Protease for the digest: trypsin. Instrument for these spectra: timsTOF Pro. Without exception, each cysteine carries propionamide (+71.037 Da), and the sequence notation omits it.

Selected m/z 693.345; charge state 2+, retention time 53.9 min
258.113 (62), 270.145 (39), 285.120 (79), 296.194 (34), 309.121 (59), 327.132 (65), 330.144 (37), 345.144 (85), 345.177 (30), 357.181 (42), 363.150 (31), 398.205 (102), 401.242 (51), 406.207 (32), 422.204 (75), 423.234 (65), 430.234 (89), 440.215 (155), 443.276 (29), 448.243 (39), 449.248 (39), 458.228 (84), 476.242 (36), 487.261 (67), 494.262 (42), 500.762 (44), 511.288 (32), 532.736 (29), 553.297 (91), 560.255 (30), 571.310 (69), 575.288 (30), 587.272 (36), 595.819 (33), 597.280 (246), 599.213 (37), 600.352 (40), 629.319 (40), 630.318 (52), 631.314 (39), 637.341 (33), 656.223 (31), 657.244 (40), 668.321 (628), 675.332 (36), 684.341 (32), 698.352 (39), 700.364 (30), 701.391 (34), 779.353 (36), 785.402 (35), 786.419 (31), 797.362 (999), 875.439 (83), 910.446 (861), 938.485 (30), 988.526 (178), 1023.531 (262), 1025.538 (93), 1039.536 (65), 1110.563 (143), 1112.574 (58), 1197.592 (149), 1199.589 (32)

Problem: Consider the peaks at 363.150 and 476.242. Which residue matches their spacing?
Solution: The spacing comes out at 113.092. That corresponds to leucine or isoleucine (L/I), residue mass 113.084.

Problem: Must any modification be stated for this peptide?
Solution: Modifications to report: none.

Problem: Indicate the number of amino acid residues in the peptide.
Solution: Residues: 12.

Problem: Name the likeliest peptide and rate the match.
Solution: STSSLLEACTFR [0.99]

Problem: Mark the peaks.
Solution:
b3-H2O 258.11
b4-H2O 345.14
b4 363.15
int. SSLL 401.24
y3-NH3 406.21
y3 423.23
a5 448.24
b5-H2O 458.23
b5 476.24
b6-H2O 571.31
y4 597.28
y5 668.32
parent-H2O(2+) 684.34
y6-H2O 779.35
y6 797.36
y7 910.45
y8 1023.53
y9 1110.56
y10 1197.59